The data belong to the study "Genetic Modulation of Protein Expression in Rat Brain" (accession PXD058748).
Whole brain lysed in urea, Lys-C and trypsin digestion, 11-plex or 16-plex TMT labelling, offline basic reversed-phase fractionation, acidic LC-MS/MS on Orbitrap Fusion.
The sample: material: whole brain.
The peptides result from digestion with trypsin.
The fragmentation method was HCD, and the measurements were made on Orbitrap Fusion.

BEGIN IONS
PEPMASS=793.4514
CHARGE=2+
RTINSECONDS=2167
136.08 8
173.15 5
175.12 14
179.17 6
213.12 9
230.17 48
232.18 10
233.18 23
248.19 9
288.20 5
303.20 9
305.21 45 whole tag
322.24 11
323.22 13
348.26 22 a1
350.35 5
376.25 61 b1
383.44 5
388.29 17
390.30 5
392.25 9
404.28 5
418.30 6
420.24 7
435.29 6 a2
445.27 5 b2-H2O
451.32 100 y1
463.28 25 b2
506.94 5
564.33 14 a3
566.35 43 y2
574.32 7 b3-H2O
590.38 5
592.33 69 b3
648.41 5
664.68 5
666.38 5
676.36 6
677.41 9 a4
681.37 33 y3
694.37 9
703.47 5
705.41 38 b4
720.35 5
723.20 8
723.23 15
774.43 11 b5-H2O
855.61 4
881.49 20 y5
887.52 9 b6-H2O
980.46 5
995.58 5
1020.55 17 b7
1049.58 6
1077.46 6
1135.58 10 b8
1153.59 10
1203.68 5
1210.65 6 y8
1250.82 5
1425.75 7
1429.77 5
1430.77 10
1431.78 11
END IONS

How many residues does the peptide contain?
The peptide is 9 residues long.

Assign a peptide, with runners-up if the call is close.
{"[TMTpro]-ASEISIDDK[TMTpro]": "99%"}

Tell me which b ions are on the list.
b1, b2, b3, b4, b7 and b8.

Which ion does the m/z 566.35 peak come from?
What appears at m/z 566.35 is y2, namely the last 2 residues (DK), charge 1+.

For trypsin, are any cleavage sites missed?
There are none.

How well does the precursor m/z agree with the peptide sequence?
Theoretical m/z = 793.4501, thus error = +1.7 ppm.